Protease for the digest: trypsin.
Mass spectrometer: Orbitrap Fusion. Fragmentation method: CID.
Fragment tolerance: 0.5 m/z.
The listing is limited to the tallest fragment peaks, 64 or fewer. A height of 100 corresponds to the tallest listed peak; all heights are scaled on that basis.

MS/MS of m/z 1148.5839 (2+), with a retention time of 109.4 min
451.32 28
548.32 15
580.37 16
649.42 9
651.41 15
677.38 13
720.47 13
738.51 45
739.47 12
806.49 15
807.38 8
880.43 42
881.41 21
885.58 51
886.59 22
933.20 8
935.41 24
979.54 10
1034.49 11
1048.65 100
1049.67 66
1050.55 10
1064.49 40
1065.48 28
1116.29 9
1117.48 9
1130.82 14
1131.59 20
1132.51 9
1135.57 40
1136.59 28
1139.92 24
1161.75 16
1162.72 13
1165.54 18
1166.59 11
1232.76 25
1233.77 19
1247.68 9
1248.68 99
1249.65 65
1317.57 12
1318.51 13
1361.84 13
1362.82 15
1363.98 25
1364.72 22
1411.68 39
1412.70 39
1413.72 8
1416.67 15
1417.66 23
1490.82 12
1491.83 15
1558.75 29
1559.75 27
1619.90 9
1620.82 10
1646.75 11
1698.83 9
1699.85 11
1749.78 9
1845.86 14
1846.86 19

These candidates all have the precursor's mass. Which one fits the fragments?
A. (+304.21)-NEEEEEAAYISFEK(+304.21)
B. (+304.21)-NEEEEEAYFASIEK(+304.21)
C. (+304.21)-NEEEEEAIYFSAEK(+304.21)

The answer is C. Tally of matched b and y ions: 14 for A, 14 for B and 21 for C.

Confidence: 0.99
Marked peaks:
451.32  y1 +K(+304.21)
580.37  y2 +E
651.41  y3 +A
738.51  y4 +S
885.58  y5 +F
1048.65  y6 +Y
1161.75  y7 +I
1232.76  y8 +A
1361.84  y9 +E
1490.82  y10 +E
1619.90  y11 +E
548.32  b2 +(+304.21)-NE
677.38  b3 +E
806.49  b4 +E
935.41  b5 +E
1064.49  b6 +E
1135.57  b7 +A
1248.68  b8 +I
1411.68  b9 +Y
1558.75  b10 +F
1845.86  b13 +SAE
720.47  y4-18
1698.83  b12-18
1699.85  b12-17
649.42  a3
1139.92  prec-18^2+
739.47  y4 M+1
807.38  b4 M+1
886.59  y5 M+1
1049.67  y6 M+1
1065.48  b6 M+1
1136.59  b7 M+1
1162.72  y7 M+1
1233.77  y8 M+1
1249.65  b8 M+1
1412.70  b9 M+1
1559.75  b10 M+1
1620.82  y11 M+1
1846.86  b13 M+1